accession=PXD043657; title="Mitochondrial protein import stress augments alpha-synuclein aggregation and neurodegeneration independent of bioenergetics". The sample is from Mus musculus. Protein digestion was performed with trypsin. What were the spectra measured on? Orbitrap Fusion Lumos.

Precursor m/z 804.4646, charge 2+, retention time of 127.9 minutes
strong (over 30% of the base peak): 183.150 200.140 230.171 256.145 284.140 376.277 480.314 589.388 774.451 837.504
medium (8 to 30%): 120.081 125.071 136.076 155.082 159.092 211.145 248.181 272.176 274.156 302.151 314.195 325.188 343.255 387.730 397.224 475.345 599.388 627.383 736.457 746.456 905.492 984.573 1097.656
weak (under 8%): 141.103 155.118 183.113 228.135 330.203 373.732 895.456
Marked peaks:
- 376.277: y1
- 475.345: y2
- 589.388: y3
- 736.457: y4
- 837.504: y5
- 984.573: y6
- 1097.656: y7
- 228.135: b2
- 325.188: b3
- 200.140: a2
- 397.224: internal LPW
- 120.081: imm. F
- 159.092: imm. W
- 230.171: intact tag
Possible peptides:
1. NLPWLFTFNVK[TMT6plex] - 99%
Modified residues: a TMT 6/10/11-plex tag on K11; Precursor error: +4.5 ppm; Intensity explained: 43%; Bond coverage: 9 of 10; Protein: Band 4.1-like protein 2 (Epb41l2, O70318); Protein's organism: Mus musculus; Measured neutral mass: 1606.915 Da; Order not fixed by the main ion series: N1-L2